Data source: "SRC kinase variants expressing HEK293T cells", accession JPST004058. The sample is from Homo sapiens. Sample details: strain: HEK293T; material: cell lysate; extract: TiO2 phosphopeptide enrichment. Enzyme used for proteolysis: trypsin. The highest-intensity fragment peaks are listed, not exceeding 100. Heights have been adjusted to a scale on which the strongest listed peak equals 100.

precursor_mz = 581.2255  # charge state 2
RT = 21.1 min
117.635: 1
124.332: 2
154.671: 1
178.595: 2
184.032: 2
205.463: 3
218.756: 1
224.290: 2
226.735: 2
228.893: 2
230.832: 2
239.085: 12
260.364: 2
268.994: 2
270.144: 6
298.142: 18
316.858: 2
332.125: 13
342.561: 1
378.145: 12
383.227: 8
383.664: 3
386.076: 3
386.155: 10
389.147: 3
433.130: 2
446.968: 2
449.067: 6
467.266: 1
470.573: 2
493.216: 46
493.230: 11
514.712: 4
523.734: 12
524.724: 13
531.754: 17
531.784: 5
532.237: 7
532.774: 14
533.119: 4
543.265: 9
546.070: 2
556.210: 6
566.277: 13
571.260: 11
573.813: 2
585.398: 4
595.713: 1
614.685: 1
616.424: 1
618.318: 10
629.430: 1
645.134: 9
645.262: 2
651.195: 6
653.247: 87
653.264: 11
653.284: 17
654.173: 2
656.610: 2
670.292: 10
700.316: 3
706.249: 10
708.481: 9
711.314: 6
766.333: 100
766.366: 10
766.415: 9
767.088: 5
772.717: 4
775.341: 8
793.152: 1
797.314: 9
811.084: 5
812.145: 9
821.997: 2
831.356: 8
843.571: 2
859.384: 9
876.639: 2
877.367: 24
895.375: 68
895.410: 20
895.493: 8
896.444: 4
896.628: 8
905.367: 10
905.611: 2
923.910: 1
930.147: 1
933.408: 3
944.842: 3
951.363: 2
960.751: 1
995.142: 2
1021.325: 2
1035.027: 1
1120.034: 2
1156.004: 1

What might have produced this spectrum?
#1 S(ph)VELC(cam)C(cam)ASR | firm, 98%

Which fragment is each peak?
766.333 y6; 653.247 y5; 895.375 y7; 493.216 y4; 877.367 y7-H2O; 298.142 b3-H3PO4; 571.260 b5-H3PO4; 532.237 precursor-H3PO4++; 383.664 y6++

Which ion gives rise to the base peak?
The ion observed at m/z 766.333 is y6. It represents the last 6 residues (LCCASR), charge 1+.

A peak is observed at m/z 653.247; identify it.
Peak at m/z 653.247, assigned y5: the last 5 residues (CCASR), charge 1+.

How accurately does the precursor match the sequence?
Error in ppm: +0.8 (calculated m/z 581.2250).

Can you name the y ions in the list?
y4, y5, y6 and y7.